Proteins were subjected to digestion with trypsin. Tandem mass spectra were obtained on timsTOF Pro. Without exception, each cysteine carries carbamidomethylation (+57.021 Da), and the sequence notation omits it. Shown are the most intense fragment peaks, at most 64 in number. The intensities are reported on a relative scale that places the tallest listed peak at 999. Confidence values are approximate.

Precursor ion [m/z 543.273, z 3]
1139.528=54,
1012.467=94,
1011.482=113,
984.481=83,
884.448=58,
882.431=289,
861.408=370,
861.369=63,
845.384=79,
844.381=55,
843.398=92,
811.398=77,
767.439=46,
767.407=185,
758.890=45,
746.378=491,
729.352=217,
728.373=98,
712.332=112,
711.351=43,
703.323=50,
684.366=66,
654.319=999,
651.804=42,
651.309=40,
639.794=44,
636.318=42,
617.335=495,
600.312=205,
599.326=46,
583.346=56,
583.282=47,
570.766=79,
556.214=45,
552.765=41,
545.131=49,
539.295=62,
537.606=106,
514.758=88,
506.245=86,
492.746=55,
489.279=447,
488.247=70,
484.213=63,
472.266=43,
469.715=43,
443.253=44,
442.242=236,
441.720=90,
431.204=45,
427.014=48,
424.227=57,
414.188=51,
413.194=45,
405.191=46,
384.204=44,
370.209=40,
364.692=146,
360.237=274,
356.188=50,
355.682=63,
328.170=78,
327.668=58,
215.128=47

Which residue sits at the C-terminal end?
R, arginine.

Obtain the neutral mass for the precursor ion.
It comes to 1626.797 Da, via (m/z − 1.00728) × 3.

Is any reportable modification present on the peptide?
None to report.

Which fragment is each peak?
y3+ +GKR = 360.237, y4+ +E = 489.279, y5+ +Q = 617.335, y6+ +E = 746.378, y7+ +D = 861.408, y7++ = 431.204, y11++ = 651.309, y12++ +R = 729.352, b4+ = 442.242, b5+ +P = 539.295, b6+ +D = 654.319, b6++ = 327.668, b7+ +L = 767.407, b7++ = 384.204, b8+ +D = 882.431, b8++ = 441.720, b9+ +E = 1011.482, b9++ = 506.245, b10+ +Q = 1139.528, y5-H2O+ = 599.326, y5-NH3+ = 600.312, y6-H2O+ = 728.373, y6-H2O++ = 364.692, y7-H2O+ = 843.398, y7-NH3+ = 844.381, b4-H2O+ = 424.227, b6-H2O+ = 636.318, prec-NH3+++ = 537.606, int. RDPD = 484.213

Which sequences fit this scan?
{"AVRDPDLDEQEGKR": "very strong, 99%"}